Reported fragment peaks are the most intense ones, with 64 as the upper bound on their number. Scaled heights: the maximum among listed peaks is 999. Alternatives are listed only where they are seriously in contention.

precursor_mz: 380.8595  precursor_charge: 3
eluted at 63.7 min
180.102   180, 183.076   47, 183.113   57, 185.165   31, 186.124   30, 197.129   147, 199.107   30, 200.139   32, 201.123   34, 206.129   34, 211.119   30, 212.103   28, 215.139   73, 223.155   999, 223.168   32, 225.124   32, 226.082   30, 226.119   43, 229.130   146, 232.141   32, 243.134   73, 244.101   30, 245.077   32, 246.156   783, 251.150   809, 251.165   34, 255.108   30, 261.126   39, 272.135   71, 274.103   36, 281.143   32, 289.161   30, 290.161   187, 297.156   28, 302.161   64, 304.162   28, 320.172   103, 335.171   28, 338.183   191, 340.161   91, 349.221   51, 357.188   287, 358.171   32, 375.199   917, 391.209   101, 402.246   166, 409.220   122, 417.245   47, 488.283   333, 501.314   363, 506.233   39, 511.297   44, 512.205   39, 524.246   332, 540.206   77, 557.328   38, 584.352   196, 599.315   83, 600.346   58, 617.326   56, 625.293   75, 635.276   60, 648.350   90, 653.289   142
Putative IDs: {"HISADELEAR": "99%"}
Modifications: none; Molecular formula: C47H77N15O18; Precursor error: -0.4 ppm; Share of listed intensity explained: 70%; Backbone bonds with an ion: 8 of 9; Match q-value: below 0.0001; Protein match: Glycogen phosphorylase family protein (CT1596, Q8KC30); Location: 48-57; Taxon: Chlorobaculum tepidum; Observed mass: 1139.557 Da; Order taken from the database: A9-R10
Matched peaks: 183.113 is internal-IS-H2O | 201.123 is internal-IS | 215.139 is internal-EL-CO | 223.155 is a2 | 225.124 is internal-EL-H2O | 229.130 is y2-NH3 | 243.134 is internal-EL | 245.077 is internal-DE | 246.156 is y2 | 251.150 is b2 | 274.103 is internal-SAD | 320.172 is b3-H2O | 335.171 is y9^3 | 338.183 is b3 | 357.188 is y3-H2O | 358.171 is y3-NH3 | 375.199 is y3 | 391.209 is b4-H2O | 409.220 is b4 | 488.283 is y4 | 506.233 is b5-H2O | 524.246 is b5 | 599.315 is y5-H2O | 617.326 is y5 | 625.293 is a6 | 635.276 is b6-H2O | 653.289 is b6

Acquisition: Sample: Chlorobaculum tepidum TLS. Experimental condition: material: whole cell lysate; time: 40 hours post incubation. The digest was prepared with trypsin. The peptide ions were fragmented by HCD.